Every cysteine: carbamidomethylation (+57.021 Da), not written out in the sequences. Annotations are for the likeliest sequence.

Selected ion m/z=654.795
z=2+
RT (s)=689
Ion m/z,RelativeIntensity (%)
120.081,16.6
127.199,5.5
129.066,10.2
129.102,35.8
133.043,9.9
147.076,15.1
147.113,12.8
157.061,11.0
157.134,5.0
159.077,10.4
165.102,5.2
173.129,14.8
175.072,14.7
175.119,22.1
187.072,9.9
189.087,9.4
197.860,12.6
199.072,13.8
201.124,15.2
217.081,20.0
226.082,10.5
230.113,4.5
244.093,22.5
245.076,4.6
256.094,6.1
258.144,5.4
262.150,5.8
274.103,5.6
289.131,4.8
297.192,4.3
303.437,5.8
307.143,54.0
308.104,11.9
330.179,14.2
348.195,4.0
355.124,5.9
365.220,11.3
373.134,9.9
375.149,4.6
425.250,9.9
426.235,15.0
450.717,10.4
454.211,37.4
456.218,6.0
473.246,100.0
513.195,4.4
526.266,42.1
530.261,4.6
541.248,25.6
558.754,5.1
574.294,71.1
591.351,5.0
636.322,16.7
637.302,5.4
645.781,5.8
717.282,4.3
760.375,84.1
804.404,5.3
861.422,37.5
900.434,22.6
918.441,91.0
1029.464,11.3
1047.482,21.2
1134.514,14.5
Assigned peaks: y1 +R 175.119, y2 +S 262.150, y4 +PN 473.246, y5 +T 574.294, y6 +W 760.375, y7 +T 861.422, y8 +G 918.441, y9 +E 1047.482, y10 +S 1134.514, b2 +SS 175.072, y4-NH3 456.218, y8-H2O 900.434, y8-H2O++ 450.717, y9-H2O 1029.464, y10-H2O++ 558.754, b2-H2O 157.061, b3-H2O 244.093, b4-H2O 373.134, b7-H2O 717.282, a2 147.076, int. GT 159.077, int. EG 187.072, int. SE-CO 189.087, int. SE-H2O 199.072, int. SE 217.081, int. SEG-H2O 256.094, int. SEG 274.103, int. SEGT 375.149
Rank 1: SSSEGTWTPNSR (near certain, 99%)
Modifications: none
Theoretical neutral mass: 1307.5742 Da
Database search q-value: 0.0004

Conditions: The protein sample was treated with trypsin for digestion. Fragmentation | HCD.